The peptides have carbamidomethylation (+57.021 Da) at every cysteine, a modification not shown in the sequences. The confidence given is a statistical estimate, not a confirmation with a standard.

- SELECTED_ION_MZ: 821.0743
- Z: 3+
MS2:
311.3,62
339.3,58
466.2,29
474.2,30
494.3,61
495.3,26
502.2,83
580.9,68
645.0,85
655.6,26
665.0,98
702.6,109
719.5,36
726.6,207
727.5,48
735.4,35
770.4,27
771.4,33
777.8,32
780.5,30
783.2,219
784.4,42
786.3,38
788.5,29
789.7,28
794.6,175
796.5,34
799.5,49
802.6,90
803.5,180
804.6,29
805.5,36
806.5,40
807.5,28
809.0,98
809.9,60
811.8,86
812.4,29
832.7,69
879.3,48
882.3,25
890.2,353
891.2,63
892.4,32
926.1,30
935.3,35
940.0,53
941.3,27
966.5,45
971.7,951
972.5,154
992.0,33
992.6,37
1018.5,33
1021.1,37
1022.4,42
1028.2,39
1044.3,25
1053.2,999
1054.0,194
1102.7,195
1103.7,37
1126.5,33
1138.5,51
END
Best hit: EGAVYYDVIYQNRPTM[Oxidation]PLTSK
Assignment confidence: very high
Mods: oxidation on M16
Molecular formula: C110H169N27O35S
Theoretical neutral mass: 2460.1995 Da
Intensity explained: 55%
Backbone bonds with an ion: 10 of 20
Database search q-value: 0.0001
Order taken from the database: E1-A3, N12-R13, P14-K21
Peak annotations: b5-H2O = 502.2; y10(2+) = 580.9; y11(2+) = 645.0; y17(3+) = 702.6; y12(2+) = 726.6; y13(2+) = 783.2; b13(2+) = 786.3; y14(2+) = 832.7; y15(2+) = 890.2; y16(2+) = 971.7; y17(2+) = 1053.2; y18(2+) = 1102.7

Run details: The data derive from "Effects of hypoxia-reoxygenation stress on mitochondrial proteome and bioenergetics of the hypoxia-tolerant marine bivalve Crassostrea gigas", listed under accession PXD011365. This sample is of Magallana gigas origin. The sample: material: gill mitochondria; extract: phosphoprotein-enriched mitochondrial proteins. Proteins were proteolysed with trypsin. Low-resolution MS/MS; allow 0.5 m/z on fragment masses.